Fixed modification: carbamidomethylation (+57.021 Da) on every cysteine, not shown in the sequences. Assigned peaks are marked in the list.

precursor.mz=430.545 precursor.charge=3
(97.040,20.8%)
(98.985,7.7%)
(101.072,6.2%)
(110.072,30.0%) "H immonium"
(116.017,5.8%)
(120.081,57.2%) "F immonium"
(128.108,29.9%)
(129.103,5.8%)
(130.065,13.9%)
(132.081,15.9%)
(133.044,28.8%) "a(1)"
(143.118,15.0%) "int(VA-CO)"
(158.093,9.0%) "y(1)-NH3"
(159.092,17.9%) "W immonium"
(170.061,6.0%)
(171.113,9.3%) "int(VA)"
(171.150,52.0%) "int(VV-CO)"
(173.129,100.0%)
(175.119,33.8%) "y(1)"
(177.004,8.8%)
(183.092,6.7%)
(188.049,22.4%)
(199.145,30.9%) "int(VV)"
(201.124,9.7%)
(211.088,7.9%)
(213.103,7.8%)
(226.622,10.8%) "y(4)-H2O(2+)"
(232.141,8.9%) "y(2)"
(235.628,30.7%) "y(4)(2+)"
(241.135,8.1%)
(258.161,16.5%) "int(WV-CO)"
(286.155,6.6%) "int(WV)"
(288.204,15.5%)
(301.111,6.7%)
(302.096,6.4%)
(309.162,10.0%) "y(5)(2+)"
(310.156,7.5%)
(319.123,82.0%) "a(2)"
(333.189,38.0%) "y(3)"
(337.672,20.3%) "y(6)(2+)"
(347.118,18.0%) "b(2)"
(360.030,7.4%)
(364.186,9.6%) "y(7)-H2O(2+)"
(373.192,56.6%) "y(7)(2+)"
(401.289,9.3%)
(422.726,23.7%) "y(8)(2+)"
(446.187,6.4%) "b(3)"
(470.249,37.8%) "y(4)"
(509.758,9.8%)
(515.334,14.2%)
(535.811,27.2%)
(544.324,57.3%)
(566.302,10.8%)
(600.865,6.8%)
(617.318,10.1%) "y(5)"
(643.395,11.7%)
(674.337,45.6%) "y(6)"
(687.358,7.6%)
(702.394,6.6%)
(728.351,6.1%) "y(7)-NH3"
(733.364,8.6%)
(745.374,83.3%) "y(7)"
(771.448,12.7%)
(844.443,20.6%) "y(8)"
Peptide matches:
1) CWVVAGFHTGR	secure
Mods: only the fixed ones
Theoretical neutral mass: 1288.6135 Da
Share of listed intensity explained: 62%
Backbone bonds with an ion: 9 of 10
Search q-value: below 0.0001
Taxon: Gibberella zeae
Observed mass: 1288.613 Da

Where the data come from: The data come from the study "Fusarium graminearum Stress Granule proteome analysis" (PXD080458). Sample: Fusarium graminearum. Conditions of this sample: extract: stress granule-enriched fraction. The proteins had been digested by trypsin. Measurements were performed with Q Exactive as the instrument.